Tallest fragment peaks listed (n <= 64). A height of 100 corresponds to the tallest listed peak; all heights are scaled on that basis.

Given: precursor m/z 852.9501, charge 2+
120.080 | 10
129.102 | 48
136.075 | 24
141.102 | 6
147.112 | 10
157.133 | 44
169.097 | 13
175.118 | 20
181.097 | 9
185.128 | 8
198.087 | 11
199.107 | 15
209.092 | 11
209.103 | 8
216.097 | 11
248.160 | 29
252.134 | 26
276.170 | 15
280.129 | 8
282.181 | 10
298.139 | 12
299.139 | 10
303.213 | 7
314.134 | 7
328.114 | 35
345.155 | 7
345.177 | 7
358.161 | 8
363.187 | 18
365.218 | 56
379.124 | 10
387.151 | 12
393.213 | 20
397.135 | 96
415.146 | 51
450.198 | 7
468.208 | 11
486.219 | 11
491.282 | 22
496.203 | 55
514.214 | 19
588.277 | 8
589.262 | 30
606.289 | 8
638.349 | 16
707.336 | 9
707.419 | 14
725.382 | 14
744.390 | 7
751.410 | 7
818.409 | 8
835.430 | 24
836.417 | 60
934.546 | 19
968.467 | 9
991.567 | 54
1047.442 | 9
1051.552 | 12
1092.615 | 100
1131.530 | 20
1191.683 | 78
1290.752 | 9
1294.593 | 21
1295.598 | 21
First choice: (+26.02)-EGDSVVTGGGIFGTVKR
ID confidence: probable
Mods: an acetaldehyde adduct on the N-terminus
Calculated monoisotopic mass: 1703.8842 Da
Bonds covered: 9 of 16
Protein's organism: Prevotella intermedia
Order not shown by the fragments: E1-D3, G9-I11, F12-V15
Peak labels:
1092.615	y11
397.135	b4-H2O
1191.683	y12
496.203	b5-H2O
991.567	y10
415.146	b4
328.114	b3
175.118	y1
514.214	b5
934.546	y9
707.419	y6
387.151	a4
198.087	int. TGG-H2O
216.097	int. TGG
486.219	a5
120.080	immonium F
1290.752	y13
303.213	y2

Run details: Sample organism: Prevotella intermedia ATCC 25611 = DSM 20706. Sample conditions: strain: ATCC 25611; medium: brain-heart infusion and tryptic soy broth with hemin, vitamin K and cysteine; time: 24 h growth. Digestion was done with trypsin. The mass spectrometer used for acquisition was Orbitrap Fusion Lumos.